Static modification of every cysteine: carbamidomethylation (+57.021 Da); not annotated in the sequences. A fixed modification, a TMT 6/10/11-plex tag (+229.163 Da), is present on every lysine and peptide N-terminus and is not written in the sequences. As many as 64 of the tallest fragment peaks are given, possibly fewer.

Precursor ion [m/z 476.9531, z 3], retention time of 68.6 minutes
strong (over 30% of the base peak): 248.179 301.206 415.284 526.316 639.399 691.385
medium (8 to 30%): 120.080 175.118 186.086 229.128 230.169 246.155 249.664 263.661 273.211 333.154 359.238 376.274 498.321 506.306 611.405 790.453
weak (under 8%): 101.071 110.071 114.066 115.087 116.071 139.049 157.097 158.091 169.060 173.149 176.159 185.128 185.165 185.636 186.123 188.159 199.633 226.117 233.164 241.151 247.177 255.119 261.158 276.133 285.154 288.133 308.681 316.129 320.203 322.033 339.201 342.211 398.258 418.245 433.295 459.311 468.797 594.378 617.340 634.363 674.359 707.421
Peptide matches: {"APQLVGQFIAR": 0.99}
Elemental formula: C63[13C]4H110N17[15N]O16
Calculated monoisotopic mass: 1427.8452 Da
Share of listed intensity explained: 74%
Bond coverage: 10 of 10
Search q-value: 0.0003
Organism: Mus musculus
Order not fixed by the main ion series: none
Labelled peaks: 175.118 is y1 +R | 246.155 is y2 +A | 359.238 is y3 +I | 506.306 is y4 +F | 634.363 is y5 +Q | 691.385 is y6 +G | 790.453 is y7 +V | 301.206 is b1 +A | 398.258 is b2 +P | 526.316 is b3 +Q | 639.399 is b4 +L | 158.091 is y1-NH3 | 229.128 is y2-NH3 | 342.211 is y3-NH3 | 617.340 is y5-NH3 | 674.359 is y6-NH3 | 273.211 is a1 | 498.321 is a3 | 611.405 is a4 | 157.097 is internal-VG | 185.128 is internal-IA | 186.086 is internal-GQ | 226.117 is internal-PQ | 233.164 is internal-FI-CO | 261.158 is internal-FI | 276.133 is internal-QF | 285.154 is internal-VGQ | 333.154 is internal-GQF | 339.201 is internal-PQL | 101.071 is Imm-Q | 120.080 is Imm-F | 230.169 is intact tag

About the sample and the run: Sample: Mus musculus. Affinity purification of biotin-tagged PI3K p110δ from primary mouse CD4+ T cells, compared with control purifications from BirA-only mice, identifies the p110δ interactome. Purifications from unstimulated and TCR-stimulated cells were compared, and the interactome of naïve CD4+ T cells was compared with that of IL-2-expanded T cell blasts. Three independent experiments were TMT10plex-labelled and pooled. Experimental condition: material: CD4+ T cell blasts; extract: streptavidin affinity purification; mixed: p110δ-AviTag vs control pull-down, unstimulated vs TCR-stimulated. The protease here was trypsin. Acquisition: HCD on Q Exactive Plus.